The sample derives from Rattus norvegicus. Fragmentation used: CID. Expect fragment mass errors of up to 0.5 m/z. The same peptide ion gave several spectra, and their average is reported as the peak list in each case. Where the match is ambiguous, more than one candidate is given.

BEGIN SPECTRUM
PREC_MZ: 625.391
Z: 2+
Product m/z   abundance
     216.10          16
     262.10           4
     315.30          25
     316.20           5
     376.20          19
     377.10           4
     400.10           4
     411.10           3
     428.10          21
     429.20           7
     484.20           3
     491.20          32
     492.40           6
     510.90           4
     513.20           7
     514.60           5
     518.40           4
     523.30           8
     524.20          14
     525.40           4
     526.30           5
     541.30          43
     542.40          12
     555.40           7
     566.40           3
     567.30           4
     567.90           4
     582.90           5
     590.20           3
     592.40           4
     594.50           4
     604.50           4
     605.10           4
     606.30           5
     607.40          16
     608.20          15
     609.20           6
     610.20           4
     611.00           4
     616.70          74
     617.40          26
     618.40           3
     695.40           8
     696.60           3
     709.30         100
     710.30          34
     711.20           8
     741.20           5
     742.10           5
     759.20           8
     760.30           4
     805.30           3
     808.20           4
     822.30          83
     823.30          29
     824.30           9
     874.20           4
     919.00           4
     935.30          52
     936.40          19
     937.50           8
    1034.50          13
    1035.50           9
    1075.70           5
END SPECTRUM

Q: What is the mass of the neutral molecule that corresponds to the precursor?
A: Evaluating 2 × (m/z − 1.00728) gives 1248.767 Da.

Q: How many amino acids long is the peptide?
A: 12 residues in total.

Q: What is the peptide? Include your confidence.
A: GASVLALPLRPR
Confidence: 0.85

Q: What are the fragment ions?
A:
* 709.30 = b8
* 822.30 = y7
* 616.70 = precursor-H2O^2
* 935.30 = y8
* 541.30 = y4
* 710.30 = b8+i
* 823.30 = y7+i
* 315.30 = b4
* 428.10 = y3 or b5
* 376.20 = y6^2
* 936.40 = y8+i
* 216.10 = b3
* 524.20 = y4-NH3
* 1034.50 = y9
* 542.40 = y4+i
* 1035.50 = y9+i
* 1075.70 = b11
* 400.10 = a5

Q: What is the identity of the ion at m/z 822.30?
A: The peak at m/z 822.30 is the ion y7, which here means the last 7 residues (ALPLRPR), charge 1+.

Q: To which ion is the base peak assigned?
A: The peak at m/z 709.30 is the ion b8, which here means the first 8 residues (GASVLALP), charge 1+.

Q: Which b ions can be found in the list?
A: b3, b4, b8 and b11.

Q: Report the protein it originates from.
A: Ribosomal oxygenase 1 (Riox1, D3ZU57), residues 28 to 39.